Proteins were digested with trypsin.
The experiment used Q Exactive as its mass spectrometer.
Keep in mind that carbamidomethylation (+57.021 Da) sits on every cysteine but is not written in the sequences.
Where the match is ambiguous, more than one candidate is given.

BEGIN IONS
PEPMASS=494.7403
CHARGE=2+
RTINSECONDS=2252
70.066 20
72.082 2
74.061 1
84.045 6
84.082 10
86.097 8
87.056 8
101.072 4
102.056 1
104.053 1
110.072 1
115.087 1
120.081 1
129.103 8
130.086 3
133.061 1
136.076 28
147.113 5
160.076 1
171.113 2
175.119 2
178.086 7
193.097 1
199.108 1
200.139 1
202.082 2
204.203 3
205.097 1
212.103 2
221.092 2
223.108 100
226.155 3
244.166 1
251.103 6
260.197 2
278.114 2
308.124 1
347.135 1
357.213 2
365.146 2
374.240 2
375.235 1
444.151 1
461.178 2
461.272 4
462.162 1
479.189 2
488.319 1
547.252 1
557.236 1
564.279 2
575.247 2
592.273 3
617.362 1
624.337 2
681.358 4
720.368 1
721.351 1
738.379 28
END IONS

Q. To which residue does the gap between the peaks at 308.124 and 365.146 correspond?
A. They sit 57.022 apart, and that matches glycine (G) (residue mass 57.021).

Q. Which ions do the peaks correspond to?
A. 147.113 -> y1 | 260.197 -> y2 | 374.240 -> y3 | 461.272 -> y4 | 624.337 -> y5 | 681.358 -> y6 | 738.379 -> y7 | 251.103 -> b2 | 308.124 -> b3 | 365.146 -> b4 | 129.103 -> y1-H2O | 130.086 -> y1-NH3 | 357.213 -> y3-NH3 | 720.368 -> y7-H2O | 721.351 -> y7-NH3 | 347.135 -> b4-H2O | 223.108 -> a2 | 193.097 -> int. YG-CO | 202.082 -> int. SN | 221.092 -> int. YG | 278.114 -> int. YGG | 84.082 -> Imm-K-NH3 | 86.097 -> Imm-L/I | 87.056 -> Imm-N | 136.076 -> Imm-Y

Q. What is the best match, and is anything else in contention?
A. SYGGYSNIK, probability 0.99

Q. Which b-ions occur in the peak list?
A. b2, b3 and b4.

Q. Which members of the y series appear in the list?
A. y1, y2, y3, y4, y5, y6 and y7.